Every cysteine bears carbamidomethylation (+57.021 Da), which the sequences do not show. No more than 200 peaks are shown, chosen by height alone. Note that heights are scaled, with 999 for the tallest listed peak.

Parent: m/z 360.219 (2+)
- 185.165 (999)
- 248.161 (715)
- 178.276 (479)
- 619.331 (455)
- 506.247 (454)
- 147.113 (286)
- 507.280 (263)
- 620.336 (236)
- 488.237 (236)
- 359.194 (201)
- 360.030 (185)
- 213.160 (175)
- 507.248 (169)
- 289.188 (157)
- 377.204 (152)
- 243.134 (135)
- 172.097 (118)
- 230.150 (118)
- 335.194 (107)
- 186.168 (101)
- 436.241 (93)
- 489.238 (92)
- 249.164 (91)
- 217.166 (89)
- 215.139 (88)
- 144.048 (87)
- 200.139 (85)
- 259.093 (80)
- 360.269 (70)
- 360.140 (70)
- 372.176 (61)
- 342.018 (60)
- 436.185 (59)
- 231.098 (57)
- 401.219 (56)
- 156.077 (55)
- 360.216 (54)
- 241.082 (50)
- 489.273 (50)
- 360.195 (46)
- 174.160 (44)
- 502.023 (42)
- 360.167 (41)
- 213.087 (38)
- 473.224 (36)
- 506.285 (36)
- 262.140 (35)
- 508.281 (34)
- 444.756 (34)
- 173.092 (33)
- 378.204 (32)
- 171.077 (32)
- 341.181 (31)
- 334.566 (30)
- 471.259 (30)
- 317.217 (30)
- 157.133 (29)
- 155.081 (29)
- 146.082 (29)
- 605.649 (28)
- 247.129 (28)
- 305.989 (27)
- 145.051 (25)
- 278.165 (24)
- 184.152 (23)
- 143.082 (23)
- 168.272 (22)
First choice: VIATSTK (70%); alternatively VLATSTK (25%)
The I/L forms fit the peaks equally well.
Measured neutral mass: 718.423 Da
Peak annotations (first sequence):
185.17 → a2
248.16 → y2
147.11 → y1
507.28 → y5
213.16 → b2
230.15 → y2-H2O
335.19 → y3
186.17 → a2 M+1
436.24 → y4
249.16 → y2 M+1
489.27 → y5-H2O
508.28 → y5 M+1
173.09 → AT internal
155.08 → AT-H2O internal

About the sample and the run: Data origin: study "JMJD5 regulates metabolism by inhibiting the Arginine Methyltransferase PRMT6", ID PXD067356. Species listed for the study: Homo sapiens and Mus musculus. The sample: genotype: JMJD5 wild type. Protease for the digest: trypsin. The spectra come from Orbitrap Fusion Lumos, and fragmentation was by HCD.